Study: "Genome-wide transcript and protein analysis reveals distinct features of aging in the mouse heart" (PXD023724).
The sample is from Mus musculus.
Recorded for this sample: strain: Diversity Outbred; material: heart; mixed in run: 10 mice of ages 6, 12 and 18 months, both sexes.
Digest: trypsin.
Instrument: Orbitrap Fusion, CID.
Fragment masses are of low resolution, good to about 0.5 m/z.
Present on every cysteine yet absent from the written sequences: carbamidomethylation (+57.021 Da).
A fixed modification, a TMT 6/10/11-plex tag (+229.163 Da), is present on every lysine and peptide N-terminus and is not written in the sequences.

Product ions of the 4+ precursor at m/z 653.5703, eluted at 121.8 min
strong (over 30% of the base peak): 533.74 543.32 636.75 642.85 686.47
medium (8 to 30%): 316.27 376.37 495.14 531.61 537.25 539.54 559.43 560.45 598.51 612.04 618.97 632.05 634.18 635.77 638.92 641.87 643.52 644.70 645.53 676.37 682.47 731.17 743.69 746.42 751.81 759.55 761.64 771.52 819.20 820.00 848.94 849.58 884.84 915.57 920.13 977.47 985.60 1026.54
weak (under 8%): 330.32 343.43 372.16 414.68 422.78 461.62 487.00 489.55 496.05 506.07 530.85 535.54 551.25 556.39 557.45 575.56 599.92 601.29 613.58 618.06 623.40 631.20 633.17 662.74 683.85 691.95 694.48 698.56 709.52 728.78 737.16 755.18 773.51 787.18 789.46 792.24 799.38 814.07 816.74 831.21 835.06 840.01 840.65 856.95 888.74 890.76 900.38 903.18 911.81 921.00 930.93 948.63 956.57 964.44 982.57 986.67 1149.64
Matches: no confident match
Observed mass: 2610.252 Da